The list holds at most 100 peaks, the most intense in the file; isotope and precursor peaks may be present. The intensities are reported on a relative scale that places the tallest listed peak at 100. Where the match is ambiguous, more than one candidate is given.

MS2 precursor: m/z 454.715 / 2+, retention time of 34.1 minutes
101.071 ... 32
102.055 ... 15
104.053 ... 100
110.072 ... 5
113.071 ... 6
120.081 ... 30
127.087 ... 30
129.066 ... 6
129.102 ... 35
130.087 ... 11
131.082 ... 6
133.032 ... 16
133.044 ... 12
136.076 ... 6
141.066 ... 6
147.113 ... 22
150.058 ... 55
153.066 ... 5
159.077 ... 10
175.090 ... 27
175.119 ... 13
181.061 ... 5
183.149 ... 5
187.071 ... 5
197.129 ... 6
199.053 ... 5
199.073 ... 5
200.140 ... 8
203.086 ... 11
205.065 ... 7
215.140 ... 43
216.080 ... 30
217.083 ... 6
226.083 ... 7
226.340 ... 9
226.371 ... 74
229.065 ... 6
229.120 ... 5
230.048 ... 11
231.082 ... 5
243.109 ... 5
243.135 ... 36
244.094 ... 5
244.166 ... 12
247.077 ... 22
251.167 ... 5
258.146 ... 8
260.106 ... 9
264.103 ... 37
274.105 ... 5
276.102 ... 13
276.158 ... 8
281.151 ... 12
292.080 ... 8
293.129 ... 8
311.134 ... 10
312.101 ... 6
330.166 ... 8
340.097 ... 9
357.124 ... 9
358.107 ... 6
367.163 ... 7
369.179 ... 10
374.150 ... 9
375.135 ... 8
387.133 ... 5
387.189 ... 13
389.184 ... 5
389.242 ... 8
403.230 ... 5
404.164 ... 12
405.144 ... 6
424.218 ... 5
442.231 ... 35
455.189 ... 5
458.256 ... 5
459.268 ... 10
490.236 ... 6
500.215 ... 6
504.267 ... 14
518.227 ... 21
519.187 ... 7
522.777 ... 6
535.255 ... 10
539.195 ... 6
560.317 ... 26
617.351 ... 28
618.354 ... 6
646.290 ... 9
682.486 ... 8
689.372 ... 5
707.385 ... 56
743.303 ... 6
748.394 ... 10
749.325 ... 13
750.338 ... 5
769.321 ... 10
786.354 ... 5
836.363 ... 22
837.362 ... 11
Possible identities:
  C[Carbamidomethyl]MIDIEK, 0.95
Modified residues: carbamidomethylation on C1
Share of listed intensity explained: 21%
Source protein: Desmoplakin (DSP, P15924)
Residues: 553-559
Stretches of unproven order: none
Annotation:
m/z 102.06: imm(E)
m/z 104.05: imm(M)
m/z 129.10: y1-H2O
m/z 130.09: y1-NH3
m/z 133.04: a1
m/z 147.11: y1
m/z 258.15: y2-H2O
m/z 276.16: y2
m/z 292.08: b2
m/z 389.24: y3
m/z 504.27: y4
m/z 617.35: y5
m/z 618.35: y5 13C
m/z 748.39: y6

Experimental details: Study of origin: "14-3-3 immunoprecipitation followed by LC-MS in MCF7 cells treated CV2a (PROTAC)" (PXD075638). organism=Homo sapiens. The sample: strain: MCF7; material: cells; extract: pan-14-3-3 immunoprecipitation. The peptides come from proteins digested with trypsin. Instrument = Orbitrap Exploris 480; fragmentation = HCD.